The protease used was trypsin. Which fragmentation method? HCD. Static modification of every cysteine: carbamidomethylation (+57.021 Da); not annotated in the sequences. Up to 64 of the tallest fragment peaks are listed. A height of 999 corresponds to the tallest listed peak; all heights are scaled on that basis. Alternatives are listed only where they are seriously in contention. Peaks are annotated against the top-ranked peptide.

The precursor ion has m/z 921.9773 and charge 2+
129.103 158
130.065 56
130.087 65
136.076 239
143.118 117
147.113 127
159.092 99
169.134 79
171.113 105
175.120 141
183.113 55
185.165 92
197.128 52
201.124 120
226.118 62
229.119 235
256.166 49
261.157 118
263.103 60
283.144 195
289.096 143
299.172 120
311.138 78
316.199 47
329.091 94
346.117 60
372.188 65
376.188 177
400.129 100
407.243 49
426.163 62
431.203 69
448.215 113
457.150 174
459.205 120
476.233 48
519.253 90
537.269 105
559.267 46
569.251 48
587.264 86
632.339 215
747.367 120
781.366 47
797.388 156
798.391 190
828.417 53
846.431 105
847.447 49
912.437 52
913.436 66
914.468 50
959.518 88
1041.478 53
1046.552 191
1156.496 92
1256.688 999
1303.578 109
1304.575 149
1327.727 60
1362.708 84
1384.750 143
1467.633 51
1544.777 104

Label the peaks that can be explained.
| m/z | ion |
|---|---|
| 175.120 | y1 |
| 448.215 | y4 |
| 519.253 | y5 |
| 632.339 | y6 |
| 747.367 | y7 |
| 846.431 | y8 |
| 959.518 | y9 |
| 1046.552 | y10 |
| 1256.688 | y12 |
| 1327.727 | y13 |
| 1384.750 | y14 |
| 1544.777 | y15 |
| 171.113 | b2 |
| 299.172 | b3 |
| 459.205 | b4 |
| 587.264 | b6 |
| 828.417 | y8-18 |
| 569.251 | b6-18 |
| 143.118 | a2 |
| 559.267 | a6 |
| 183.113 | LS-18 internal |
| 201.124 | LS internal |
| 226.118 | GAP internal |
| 229.119 | DL internal |
| 289.096 | QC internal |
| 346.117 | QCG internal |

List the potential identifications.
  GLQCGAPLSLVDLAGSER, confident, 99%

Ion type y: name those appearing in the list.
y1, y4, y5, y6, y7, y8, y9, y10, y12, y13, y14 and y15.

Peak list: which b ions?
b2, b3, b4 and b6.